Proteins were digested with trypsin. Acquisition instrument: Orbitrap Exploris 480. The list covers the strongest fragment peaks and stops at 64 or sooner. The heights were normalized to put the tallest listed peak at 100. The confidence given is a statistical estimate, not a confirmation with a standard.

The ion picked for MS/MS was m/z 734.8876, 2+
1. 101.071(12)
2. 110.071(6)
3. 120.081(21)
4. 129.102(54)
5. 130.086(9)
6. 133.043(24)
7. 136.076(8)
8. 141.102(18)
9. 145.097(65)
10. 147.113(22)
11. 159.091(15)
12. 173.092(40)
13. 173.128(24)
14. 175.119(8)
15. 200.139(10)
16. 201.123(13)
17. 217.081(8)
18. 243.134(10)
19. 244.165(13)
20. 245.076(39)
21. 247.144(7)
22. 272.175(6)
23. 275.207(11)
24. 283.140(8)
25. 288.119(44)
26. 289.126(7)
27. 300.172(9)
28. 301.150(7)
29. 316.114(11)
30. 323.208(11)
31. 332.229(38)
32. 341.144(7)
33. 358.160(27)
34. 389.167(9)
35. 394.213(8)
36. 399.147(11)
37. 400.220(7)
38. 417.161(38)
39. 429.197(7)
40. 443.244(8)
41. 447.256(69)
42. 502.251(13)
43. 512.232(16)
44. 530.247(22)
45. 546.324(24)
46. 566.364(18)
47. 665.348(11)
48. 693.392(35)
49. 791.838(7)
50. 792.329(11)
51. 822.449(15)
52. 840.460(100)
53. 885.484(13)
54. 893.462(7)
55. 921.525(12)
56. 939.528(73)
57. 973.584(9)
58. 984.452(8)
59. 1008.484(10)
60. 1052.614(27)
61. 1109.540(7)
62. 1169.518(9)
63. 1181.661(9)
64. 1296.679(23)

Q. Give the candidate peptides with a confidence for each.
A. TADELVFFVN(deam)GKK
Confidence: 99%

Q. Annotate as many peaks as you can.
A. 120.081 = immonium F | 129.102 = y1-H2O | 130.086 = y1-NH3 | 145.097 = a2 | 147.113 = y1 | 173.092 = b2 | 217.081 = internal-DE-CO | 243.134 = internal-EL | 245.076 = internal-DE | 247.144 = internal-VF | 275.207 = y2 | 288.119 = b3 | 301.150 = internal-N(deam)GK | 316.114 = internal-ADE | 332.229 = y3 | 358.160 = internal-DEL | 389.167 = a4 | 394.213 = internal-VFF | 399.147 = b4-H2O | 400.220 = internal-VN(deam)GK | 417.161 = b4 | 429.197 = internal-ADEL | 447.256 = y4 | 502.251 = a5 | 512.232 = b5-H2O | 530.247 = b5 | 546.324 = y5 | 693.392 = y6 | 840.460 = y7 | 939.528 = y8 | 1052.614 = y9 | 1181.661 = y10 | 1296.679 = y11